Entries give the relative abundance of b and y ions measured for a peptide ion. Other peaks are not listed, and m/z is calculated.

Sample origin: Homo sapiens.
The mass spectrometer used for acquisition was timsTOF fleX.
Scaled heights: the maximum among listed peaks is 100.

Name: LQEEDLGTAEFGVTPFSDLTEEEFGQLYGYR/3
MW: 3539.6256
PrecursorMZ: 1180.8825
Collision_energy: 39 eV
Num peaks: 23
338.1823 56 y2
395.2037 40 y3
558.2671 32 y4
671.3511 7 y5
695.8173 44 y11++
728.3461 26 b6
785.3676 18 b7
799.4097 31 y6
856.4312 61 y7
886.4153 47 b8
903.9127 64 y15++
957.4524 57 b9
1003.4996 61 y8
1025.9733 52 y17++
1076.4971 100 y18++
1086.4950 22 b10
1132.5422 21 y9
1233.5634 48 b11
1292.5975 84 y22++
1378.6399 55 y24++
1389.6532 21 b13
1390.6273 45 y11
1490.7009 31 b14

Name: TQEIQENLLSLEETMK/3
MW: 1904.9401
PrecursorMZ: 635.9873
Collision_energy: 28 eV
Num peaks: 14
359.1561 37 b3
375.6888 64 y6++
472.2402 7 b4
508.2436 49 y4
600.2988 35 b5
637.2861 55 y5
653.8316 55 y11++
729.3414 22 b6
750.3702 79 y6
837.4022 100 y7
843.3843 79 b7
950.4863 15 y8
956.4683 39 b8
1063.5704 36 y9

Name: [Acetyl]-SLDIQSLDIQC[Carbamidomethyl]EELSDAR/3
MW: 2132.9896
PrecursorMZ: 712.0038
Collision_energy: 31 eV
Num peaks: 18
358.1609 24 b3
361.1830 46 y3
448.2150 25 y4
471.2449 71 b4
490.2111 88 y8++
554.2404 100 y9++
561.2991 71 y5
610.7824 70 y10++
686.3356 42 b6
690.3417 66 y6
724.8380 55 y12++
819.3843 59 y7
832.3832 48 y14++
914.4465 45 b8
946.4387 69 y16++
979.4149 75 y8
1027.5306 24 b9
1107.4735 58 y9

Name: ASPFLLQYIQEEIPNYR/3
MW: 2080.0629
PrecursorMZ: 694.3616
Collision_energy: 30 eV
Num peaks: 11
452.2252 30 y3
516.2817 33 b5
549.2780 100 y4
629.3657 22 b6
662.3621 24 y5
726.8595 15 y11++
791.4046 19 y6
920.4472 16 y7
920.4876 15 b8
1033.5717 29 b9
1048.5059 22 y8